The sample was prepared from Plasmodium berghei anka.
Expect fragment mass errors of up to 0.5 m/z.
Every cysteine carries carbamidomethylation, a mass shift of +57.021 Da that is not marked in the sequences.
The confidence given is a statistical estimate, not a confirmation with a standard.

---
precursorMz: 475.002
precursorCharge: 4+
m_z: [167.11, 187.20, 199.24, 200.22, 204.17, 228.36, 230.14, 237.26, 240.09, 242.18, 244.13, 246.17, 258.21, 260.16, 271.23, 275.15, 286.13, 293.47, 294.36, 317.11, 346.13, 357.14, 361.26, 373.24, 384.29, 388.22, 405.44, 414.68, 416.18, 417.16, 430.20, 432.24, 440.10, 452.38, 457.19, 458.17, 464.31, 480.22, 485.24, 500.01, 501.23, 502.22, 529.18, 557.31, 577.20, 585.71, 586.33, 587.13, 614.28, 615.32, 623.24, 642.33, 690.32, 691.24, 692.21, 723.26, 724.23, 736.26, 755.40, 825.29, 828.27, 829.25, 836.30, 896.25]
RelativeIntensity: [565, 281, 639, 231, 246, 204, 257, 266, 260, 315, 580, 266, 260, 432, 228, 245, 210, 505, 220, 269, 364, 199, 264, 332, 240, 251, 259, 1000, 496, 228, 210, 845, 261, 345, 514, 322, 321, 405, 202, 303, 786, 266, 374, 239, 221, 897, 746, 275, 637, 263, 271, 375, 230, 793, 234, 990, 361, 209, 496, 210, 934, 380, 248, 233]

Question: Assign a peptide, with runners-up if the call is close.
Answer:
1. LKVCILGDAVHSEEAQK (99%)

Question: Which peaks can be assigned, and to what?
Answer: 242.18 b2, 275.15 y2, 346.13 y3, 464.31 y8^2, 500.01 y9^2, 501.23 b4, 502.22 b4 isotope, 557.31 y10^2, 585.71 y11^2, 614.28 b5, 615.32 b5 isotope, 642.33 y12^2, 691.24 y6, 692.21 y6 isotope, 828.27 y7, 829.25 y7 isotope

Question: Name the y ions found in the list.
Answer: y2, y3, y6, y7, y8, y9, y10, y11 and y12.

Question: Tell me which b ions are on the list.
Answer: b2, b4 and b5.